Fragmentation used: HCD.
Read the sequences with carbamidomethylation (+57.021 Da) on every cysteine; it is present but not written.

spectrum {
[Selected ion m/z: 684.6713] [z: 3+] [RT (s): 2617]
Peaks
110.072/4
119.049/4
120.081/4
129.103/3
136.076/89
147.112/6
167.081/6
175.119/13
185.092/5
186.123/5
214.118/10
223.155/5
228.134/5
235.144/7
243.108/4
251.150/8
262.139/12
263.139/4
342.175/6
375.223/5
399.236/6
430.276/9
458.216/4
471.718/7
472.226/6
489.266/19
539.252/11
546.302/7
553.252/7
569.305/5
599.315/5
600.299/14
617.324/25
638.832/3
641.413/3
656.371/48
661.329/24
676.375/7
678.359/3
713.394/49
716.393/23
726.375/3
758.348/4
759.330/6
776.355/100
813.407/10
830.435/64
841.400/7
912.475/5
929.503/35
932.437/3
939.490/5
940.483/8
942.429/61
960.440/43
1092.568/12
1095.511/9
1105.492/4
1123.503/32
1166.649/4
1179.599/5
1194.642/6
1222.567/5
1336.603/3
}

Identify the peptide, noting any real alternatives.
RELFDDPSYVNVQNLDK
Reliability: 99%

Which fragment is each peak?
{"120.081": "immonium F", "129.103": "y1-18", "136.076": "immonium Y", "147.112": "y1", "167.081": "int(PS-18)", "185.092": "int(PS)", "186.123": "int(VN-28)", "214.118": "int(VN)", "228.134": "int(VQ)", "235.144": "int(YV-28)", "243.108": "int(QN)", "262.139": "y2", "263.139": "int(YV)", "342.175": "int(NVQ)", "375.223": "y3", "399.236": "b3", "471.718": "b8-18^2+", "489.266": "y4", "546.302": "b4", "553.252": "b9-18^2+", "599.315": "y5-18", "600.299": "y5-17", "617.324": "y5", "638.832": "y11^2+", "661.329": "b5", "716.393": "y6", "758.348": "b6-18", "759.330": "b6-17", "776.355": "b6", "813.407": "y7-17", "830.435": "y7", "912.475": "y8-17", "929.503": "y8", "942.429": "b8-18", "960.440": "b8", "1092.568": "y9", "1095.511": "a9", "1105.492": "b9-18", "1123.503": "b9", "1179.599": "y10", "1222.567": "b10", "1336.603": "b11"}

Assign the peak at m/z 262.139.
m/z 262.139 is labelled y2, which refers to the last 2 residues (DK), charge 1+.

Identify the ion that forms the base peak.
It is b6 at m/z 776.355: the first 6 residues (RELFDD), charge 1+.

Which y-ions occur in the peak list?
y1, y2, y3, y4, y5, y6, y7, y8, y9, y10 and y11.

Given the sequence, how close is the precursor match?
Calc. m/z 684.6726, error -1.9 ppm.